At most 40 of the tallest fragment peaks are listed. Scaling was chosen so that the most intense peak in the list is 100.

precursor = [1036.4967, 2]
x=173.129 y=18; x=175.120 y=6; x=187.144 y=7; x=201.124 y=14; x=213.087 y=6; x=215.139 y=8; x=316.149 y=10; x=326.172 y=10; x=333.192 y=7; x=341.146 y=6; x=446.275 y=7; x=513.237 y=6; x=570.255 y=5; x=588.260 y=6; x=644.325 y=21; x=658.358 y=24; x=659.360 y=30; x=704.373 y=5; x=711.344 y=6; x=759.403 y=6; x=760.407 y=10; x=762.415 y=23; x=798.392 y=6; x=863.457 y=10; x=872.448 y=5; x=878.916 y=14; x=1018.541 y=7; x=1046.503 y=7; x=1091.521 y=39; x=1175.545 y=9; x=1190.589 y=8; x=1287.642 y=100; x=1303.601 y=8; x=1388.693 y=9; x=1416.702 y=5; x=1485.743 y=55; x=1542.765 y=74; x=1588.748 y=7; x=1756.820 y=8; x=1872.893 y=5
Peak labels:
- a2, 187.144
- b2, 215.139
- y6, 711.344
- y7, 798.392
- y16^2+, 878.916
- y9, 1046.503
- y10, 1175.545
- y11, 1303.601
- y12, 1416.702
- y14, 1588.748
- y16, 1756.820
Rank 1: TLTPAGDLQETFSGMDQVR[Label:13C(6)] (prob. 90%)
Elemental formula: C81[13C]6H140N24O32S | Monoisotopic mass: 2070.9987 Da | Matched intensity: 14% | Backbone bonds with an ion: 9 of 18 | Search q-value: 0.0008 | Order taken from the database: T1-L2, P4-A5, G6-D7, T11-F12, G14-R19

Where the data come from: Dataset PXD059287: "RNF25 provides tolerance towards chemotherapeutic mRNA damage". Sample species: Homo sapiens. Recorded for this sample: strain: HAP1; material: cells; dose: 5 µM; time: 4 hours; extract: diGly (ubiquitin remnant) peptide enrichment. Proteolytic enzyme: trypsin. Instrument = Q Exactive Plus; fragmentation = HCD.